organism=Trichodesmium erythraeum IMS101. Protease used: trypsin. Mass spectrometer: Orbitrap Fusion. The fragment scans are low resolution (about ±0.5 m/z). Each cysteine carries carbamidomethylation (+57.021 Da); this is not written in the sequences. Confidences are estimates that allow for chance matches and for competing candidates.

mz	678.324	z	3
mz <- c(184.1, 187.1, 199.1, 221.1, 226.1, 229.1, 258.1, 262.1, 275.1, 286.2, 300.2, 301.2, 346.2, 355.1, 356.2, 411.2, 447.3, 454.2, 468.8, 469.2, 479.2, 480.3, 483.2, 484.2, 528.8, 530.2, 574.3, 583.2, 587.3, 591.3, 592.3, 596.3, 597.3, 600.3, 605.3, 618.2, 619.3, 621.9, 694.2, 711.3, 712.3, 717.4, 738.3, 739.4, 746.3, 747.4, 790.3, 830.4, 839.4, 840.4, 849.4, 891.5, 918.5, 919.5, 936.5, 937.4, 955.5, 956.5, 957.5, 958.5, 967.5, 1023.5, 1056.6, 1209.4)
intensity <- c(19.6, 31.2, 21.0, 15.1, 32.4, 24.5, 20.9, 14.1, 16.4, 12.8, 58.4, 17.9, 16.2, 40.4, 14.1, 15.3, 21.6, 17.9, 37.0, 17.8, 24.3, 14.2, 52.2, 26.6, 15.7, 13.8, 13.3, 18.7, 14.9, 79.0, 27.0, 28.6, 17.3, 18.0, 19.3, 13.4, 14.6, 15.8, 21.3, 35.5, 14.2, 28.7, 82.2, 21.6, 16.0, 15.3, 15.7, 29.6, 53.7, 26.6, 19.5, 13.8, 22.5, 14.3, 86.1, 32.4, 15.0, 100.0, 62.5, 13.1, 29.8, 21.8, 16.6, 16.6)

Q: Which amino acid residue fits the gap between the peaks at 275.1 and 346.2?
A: A gap of 71.1 fits alanine (A), residue mass 71.0.

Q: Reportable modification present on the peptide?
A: Negative.

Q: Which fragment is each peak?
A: [(229.1, "b2"), (258.1, "y2-NH3"), (275.1, "y2"), (346.2, "y3"), (447.3, "y4"), (454.2, "b4"), (468.8, "y9++"), (574.3, "y6-NH3"), (583.2, "b5"), (591.3, "y6"), (592.3, "y6 iso1"), (605.3, "y12++"), (694.2, "b6-NH3"), (711.3, "b6"), (712.3, "b6 iso1"), (738.3, "y7"), (739.4, "y7 iso1"), (790.3, "y15++"), (839.4, "y8"), (840.4, "y8 iso1"), (936.5, "y9"), (937.4, "y9 iso1"), (1023.5, "y10")]

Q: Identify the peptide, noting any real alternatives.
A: NNPQEQIGESPTFGSTAQK
Confidence in the match: confident